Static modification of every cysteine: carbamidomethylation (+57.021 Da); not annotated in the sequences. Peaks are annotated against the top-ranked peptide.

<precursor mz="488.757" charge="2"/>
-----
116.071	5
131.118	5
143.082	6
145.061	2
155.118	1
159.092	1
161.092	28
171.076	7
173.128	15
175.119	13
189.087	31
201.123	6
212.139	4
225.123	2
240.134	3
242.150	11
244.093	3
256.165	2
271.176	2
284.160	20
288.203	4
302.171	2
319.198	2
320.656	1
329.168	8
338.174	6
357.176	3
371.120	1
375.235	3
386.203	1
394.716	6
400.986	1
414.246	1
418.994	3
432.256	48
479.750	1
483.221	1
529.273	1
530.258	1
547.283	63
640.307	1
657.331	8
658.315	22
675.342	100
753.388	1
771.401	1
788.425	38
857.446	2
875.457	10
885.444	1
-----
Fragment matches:
* 175.119 = y1
* 288.203 = y2
* 375.235 = y3
* 432.256 = y4
* 547.283 = y5
* 675.342 = y6
* 338.174 = y6^2+
* 788.425 = y7
* 394.716 = y7^2+
* 875.457 = y8
* 189.087 = b2
* 302.171 = b3
* 271.176 = y2-NH3
* 414.246 = y4-H2O
* 529.273 = y5-H2O
* 530.258 = y5-NH3
* 657.331 = y6-H2O
* 658.315 = y6-NH3
* 329.168 = y6-H2O^2+
* 771.401 = y7-NH3
* 386.203 = y7-NH3^2+
* 857.446 = y8-H2O
* 171.076 = b2-H2O
* 284.160 = b3-H2O
* 161.092 = a2
* 479.750 = precursor-H2O^2+
* 145.061 = int GS
* 173.128 = int SI-CO
* 201.123 = int SI
* 242.150 = int IQ
* 244.093 = int QD
* 357.176 = int IQD
Candidate: TSIQDGSIR (99%)
Modifications: none | Chemical formula: C39H69N13O16 | Calculated monoisotopic mass: 975.4985 Da | Explained intensity: 92% | Bond coverage: 8 of 8 | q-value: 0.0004 | Organism: Phaffia rhodozyma | Order not shown by the fragments: none

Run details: Species sampled: Phaffia rhodozyma. The sample: strain: CBS 6938; genotype: wild type; material: cells; time: 12 h culture; extract: K-ε-GG ubiquitin remnant peptide enrichment. Enzymatic digestion was performed using trypsin. Spectra were recorded on Q Exactive HF-X using HCD fragmentation.